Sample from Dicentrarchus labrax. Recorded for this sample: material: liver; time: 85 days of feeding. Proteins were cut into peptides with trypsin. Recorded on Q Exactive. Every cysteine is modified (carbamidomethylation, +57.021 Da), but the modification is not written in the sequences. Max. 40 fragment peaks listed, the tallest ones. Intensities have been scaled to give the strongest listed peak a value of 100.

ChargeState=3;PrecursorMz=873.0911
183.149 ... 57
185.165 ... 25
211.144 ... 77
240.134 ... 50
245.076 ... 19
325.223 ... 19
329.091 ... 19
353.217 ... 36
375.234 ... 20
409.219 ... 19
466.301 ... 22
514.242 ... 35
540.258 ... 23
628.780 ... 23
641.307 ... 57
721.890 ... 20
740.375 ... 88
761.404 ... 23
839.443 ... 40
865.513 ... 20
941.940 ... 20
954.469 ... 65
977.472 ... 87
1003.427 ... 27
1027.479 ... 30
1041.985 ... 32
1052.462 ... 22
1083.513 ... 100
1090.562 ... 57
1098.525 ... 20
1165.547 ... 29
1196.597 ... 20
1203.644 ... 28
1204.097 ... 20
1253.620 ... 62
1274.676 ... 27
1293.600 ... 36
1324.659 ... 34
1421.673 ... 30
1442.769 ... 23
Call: GVSAVQEHDELQAGIEDVVTMSFR
Probability correct: 0.99
Molecular formula: C111H177N31O40S
Mass error: +1.0 ppm
Share of listed intensity explained: 44%
Bonds covered: 12 of 23
Precursor neutral mass: 2616.251 Da
Interpreted peaks: y3 +SFR 409.219; y4 +M 540.258; y5 +T 641.307; y6 +V 740.375; y7 +V 839.443; y8 +D 954.469; y9 +E 1083.513; y10 +I 1196.597; y11 +G 1253.620; y12 +A 1324.659; b10 1052.462; b11 +L 1165.547; b12 +Q 1293.600; b14 +AG 1421.673; int. DE 245.076